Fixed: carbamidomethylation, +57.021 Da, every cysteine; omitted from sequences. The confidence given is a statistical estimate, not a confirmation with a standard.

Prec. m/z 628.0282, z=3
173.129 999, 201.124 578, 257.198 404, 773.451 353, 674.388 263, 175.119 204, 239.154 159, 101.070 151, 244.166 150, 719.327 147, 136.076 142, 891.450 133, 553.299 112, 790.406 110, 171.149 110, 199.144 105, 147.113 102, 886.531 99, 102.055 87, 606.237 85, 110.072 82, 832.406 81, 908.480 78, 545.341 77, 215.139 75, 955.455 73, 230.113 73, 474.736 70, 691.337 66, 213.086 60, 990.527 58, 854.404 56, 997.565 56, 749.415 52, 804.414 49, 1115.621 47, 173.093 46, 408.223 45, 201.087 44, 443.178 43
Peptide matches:
- EALKEPVTQIVEEIKR: probable, 90%
Chemical formula: C83H144N22O27
Mass error: +3.0 ppm
Intensity explained: 27%
Bond coverage: 6 of 15
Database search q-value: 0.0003
Protein match: Cell shape-determining protein MreB (mreB, S6A8Q9)
Observed mass: 1881.063 Da
Order taken from the database: E1-A2, L3-Q9, E13-K15
Peak assignments: 101.070: Imm-Q | 102.055: a1 | 173.093: a2 | 175.119: y1 | 201.087: b2 | 545.341: y4 | 553.299: b5-H2O | 674.388: y5 | 749.415: b7-H2O | 773.451: y6 | 886.531: y7 | 997.565: y8-NH3

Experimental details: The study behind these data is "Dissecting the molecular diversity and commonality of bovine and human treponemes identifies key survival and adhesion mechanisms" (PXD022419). The sample: organism: Treponema pedis; material: cell pellet. The protease used was trypsin. The instrument in this experiment was Q Exactive.